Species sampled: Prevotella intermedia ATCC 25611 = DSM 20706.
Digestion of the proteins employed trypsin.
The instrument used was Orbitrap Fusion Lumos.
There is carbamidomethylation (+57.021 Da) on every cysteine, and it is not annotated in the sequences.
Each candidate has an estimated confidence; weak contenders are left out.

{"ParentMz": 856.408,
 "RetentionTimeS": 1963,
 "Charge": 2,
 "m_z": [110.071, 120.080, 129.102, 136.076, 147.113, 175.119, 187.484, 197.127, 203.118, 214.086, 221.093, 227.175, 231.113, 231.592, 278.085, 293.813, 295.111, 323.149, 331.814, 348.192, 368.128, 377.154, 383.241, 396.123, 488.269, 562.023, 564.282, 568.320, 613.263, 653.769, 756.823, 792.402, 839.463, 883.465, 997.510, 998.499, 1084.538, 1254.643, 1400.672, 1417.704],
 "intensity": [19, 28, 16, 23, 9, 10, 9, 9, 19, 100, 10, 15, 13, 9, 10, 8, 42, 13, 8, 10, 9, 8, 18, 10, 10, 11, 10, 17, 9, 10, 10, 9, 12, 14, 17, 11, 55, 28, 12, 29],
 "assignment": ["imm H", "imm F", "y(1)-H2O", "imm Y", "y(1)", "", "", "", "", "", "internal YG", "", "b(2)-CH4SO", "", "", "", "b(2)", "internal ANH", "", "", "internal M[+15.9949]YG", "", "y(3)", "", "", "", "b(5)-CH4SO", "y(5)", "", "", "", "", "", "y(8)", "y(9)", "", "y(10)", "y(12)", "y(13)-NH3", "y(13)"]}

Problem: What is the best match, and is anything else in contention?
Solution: {"FM[+15.9949]YGLSNSLDANHVK": 0.99}

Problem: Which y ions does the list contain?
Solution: y1, y3, y5, y8, y9, y10, y12 and y13.